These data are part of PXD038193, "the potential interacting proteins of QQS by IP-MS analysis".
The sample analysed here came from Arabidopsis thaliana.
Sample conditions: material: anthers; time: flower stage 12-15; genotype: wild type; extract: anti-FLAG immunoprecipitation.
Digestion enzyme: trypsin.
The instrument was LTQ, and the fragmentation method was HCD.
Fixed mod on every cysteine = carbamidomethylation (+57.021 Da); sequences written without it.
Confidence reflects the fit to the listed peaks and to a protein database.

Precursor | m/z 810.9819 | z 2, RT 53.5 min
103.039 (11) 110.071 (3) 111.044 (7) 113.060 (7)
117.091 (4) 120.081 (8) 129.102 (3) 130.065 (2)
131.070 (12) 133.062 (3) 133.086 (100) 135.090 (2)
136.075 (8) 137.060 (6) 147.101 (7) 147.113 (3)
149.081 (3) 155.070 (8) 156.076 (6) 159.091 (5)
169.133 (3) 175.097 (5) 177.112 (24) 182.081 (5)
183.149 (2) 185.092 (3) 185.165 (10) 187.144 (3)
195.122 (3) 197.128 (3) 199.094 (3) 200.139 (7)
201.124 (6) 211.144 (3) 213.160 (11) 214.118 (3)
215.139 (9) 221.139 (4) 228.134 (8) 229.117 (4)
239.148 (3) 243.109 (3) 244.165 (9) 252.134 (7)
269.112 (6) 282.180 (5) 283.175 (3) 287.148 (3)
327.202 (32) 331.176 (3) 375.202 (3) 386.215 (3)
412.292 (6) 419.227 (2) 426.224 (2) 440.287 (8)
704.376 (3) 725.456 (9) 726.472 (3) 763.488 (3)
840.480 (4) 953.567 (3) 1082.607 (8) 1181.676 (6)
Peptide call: LVNLVEIDPLASIPK
Conf.: near certain, 99%
Elemental formula: C75H129N17O22; Mass error: -0.3 ppm; Intensity explained: 25%; Bonds covered: 9 of 14; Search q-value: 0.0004; Measured neutral mass: 1619.949 Da
Peak assignments:
147.113 → y1
244.165 → y2
725.456 → y7
840.480 → y8
953.567 → y9
1082.607 → y10
1181.676 → y11
213.160 → b2
327.202 → b3
440.287 → b4
129.102 → y1-H2O
185.165 → a2
412.292 → a4
282.180 → internal-PLA